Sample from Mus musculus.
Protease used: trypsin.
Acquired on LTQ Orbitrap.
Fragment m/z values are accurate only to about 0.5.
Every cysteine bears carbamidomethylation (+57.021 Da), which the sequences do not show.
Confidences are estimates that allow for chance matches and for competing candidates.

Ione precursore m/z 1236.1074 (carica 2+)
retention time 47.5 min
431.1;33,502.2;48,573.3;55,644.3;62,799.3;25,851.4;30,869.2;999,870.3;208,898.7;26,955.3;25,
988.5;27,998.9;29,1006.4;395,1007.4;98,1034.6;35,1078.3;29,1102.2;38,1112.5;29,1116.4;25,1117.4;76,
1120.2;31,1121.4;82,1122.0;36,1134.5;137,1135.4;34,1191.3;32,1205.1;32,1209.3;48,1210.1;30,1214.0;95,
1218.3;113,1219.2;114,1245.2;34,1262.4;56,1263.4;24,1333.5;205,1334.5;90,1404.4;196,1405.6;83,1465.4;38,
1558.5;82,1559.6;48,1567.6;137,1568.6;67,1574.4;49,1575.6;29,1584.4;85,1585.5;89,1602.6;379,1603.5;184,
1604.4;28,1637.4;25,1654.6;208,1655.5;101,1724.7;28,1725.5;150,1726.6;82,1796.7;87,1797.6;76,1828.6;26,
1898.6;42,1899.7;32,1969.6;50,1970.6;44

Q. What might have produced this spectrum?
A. TQSSASLAASYAAQQHPQAAASYR[Label:13C(6)]
Conf.: 99%
Next best: none

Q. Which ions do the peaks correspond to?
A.
  431.1 y3
  502.2 y4
  573.3 y5
  644.3 y6
  799.3 b9-H2O
  869.2 y8
  870.3 y8 13C
  898.7 y17++
  955.3 y18++
  998.9 y19++
  1006.4 y9
  1007.4 y9 13C
  1034.6 y20++
  1112.5 y22-H2O++
  1116.4 y10-H2O
  1117.4 y10-NH3
  1121.4 y22++ or b12-NH3
  1134.5 y10
  1135.4 y10 13C
  1191.3 b13-H2O
  1209.3 b13
  1210.1 b13 13C
  1262.4 y11
  1263.4 y11 13C
  1333.5 y12
  1334.5 y12 13C
  1404.4 y13
  1405.6 y13 13C
  1567.6 y14
  1568.6 y14 13C
  1584.4 b16-H2O
  1602.6 b16
  1603.5 b16 13C
  1654.6 y15
  1655.5 y15 13C
  1725.5 y16
  1726.6 y16 13C
  1796.7 y17
  1797.6 y17 13C
  1898.6 b19
  1899.7 b19 13C

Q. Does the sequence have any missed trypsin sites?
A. None present.

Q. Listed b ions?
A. b13, b16 and b19.